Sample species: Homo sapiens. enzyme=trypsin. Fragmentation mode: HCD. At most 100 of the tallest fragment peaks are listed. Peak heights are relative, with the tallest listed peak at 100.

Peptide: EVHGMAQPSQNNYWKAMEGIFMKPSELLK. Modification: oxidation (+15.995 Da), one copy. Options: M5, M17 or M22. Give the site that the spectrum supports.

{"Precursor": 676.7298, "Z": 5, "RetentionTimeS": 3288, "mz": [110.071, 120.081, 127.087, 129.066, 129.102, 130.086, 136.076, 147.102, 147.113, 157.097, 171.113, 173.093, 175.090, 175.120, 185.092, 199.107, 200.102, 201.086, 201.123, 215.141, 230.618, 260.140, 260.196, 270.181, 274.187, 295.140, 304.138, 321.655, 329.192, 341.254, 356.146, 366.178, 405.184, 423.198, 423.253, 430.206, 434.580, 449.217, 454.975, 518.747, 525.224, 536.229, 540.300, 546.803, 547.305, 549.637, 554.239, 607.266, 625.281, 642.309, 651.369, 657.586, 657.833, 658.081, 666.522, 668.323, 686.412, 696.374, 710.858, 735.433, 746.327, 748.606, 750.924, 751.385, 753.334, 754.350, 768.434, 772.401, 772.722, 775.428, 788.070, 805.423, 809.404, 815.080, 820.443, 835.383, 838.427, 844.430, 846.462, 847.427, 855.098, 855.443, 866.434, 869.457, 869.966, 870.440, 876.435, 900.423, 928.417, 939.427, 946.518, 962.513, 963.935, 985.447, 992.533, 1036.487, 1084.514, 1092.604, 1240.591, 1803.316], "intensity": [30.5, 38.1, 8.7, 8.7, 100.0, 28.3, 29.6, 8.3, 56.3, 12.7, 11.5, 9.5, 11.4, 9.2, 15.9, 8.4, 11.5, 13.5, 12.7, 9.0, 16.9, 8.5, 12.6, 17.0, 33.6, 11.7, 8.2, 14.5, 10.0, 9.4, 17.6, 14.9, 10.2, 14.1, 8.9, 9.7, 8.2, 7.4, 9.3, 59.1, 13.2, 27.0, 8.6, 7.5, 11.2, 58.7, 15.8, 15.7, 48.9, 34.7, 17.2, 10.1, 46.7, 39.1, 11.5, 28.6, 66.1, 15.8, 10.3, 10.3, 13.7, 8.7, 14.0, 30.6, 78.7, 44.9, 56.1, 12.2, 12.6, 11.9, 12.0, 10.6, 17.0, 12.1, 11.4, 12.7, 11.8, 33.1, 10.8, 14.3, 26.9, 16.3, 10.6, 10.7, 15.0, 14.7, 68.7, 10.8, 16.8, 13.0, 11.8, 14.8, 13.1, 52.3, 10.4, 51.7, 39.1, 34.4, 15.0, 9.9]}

It is on M17, making the peptide EVHGMAQPSQNNYWKAM(+15.99)EGIFMKPSELLK. The modification must be on M17, not on M22, to fit y9 2+ at 546.803 and y9 at 1092.604. Agreement with b6 at 625.281, b7 at 753.334 and y22 3+ at 876.435 is found for M17 but not for M5.

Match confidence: almost certain, 98%
Identified fragments: [(110.071, "imm(H)"), (120.081, "imm(F)"), (129.102, "y1-H2O"), (130.086, "y1-NH3"), (136.076, "imm(Y)"), (147.113, "y1"), (201.123, "a2"), (260.196, "y2"), (304.138, "b6-H2O 2+"), (366.178, "b3"), (405.184, "b4-H2O"), (423.198, "b4"), (536.229, "b5-H2O"), (540.300, "internal-PSELL"), (546.803, "y9 2+"), (554.239, "b5"), (607.266, "b6-H2O"), (625.281, "b6"), (686.412, "y6"), (696.374, "y12 2+"), (753.334, "b7"), (772.401, "y19 3+"), (805.423, "y14 2+"), (815.080, "y20 3+"), (869.457, "y15 2+"), (869.966, "y15 2+ 13C"), (876.435, "y22 3+"), (962.513, "y16 2+"), (1092.604, "y9")]